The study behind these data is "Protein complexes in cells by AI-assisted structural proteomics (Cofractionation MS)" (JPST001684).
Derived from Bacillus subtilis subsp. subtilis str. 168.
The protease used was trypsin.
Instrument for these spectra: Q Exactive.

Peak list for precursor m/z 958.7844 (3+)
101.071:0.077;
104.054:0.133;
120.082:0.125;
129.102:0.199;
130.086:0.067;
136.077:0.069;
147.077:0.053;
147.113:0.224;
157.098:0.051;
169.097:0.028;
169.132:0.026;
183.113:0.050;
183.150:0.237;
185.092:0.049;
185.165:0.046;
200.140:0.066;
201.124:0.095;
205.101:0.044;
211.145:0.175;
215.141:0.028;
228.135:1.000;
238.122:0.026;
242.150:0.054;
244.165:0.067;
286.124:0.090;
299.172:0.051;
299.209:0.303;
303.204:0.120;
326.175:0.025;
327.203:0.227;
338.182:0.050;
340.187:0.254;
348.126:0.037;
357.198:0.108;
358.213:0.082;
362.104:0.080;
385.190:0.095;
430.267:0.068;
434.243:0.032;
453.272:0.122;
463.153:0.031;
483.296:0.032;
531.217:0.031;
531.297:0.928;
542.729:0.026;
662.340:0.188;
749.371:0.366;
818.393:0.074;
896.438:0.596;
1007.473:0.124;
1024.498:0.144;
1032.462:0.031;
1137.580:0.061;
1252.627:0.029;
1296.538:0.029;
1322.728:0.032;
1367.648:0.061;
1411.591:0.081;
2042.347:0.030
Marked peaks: 228.135 -> b3, 531.297 -> y5, 896.438 -> y8, 749.371 -> y7, 299.209 -> a4, 340.187 -> int(PLE), 183.150 -> int(PL-CO), 327.203 -> b4, 147.113 -> y1, 129.102 -> y1-H2O, 662.340 -> y6, 211.145 -> int(PL), 1024.498 -> y9, 104.054 -> Imm-M, 120.082 -> Imm-F, 1007.473 -> y9-NH3, 453.272 -> int(PLEL), 303.204 -> y3, 385.190 -> int(PMGV), 201.124 -> int(LS), 286.124 -> int(PMG), 362.104 -> int(MDD), 101.071 -> Imm-Q, 136.077 -> Imm-Y, 130.086 -> y1-NH3, 200.140 -> a3, 1367.648 -> y12, 1137.580 -> y10, 242.150 -> int(LQ), 157.098 -> int(GV), 183.113 -> int(LS-H2O), 348.126 -> int(DMT), 434.243 -> y4, 463.153 -> int(TMDD)
Best match: GGLVPLELSYDMTMDDLQFSMPMGVK - confident, 99%
Theoretical neutral mass: 2873.3359 Da; Bond coverage: 12 of 25; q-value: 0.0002; Measured neutral mass: 2873.331 Da; Residues whose order the peaks leave open: G1-L3, P5-M14, G24-V25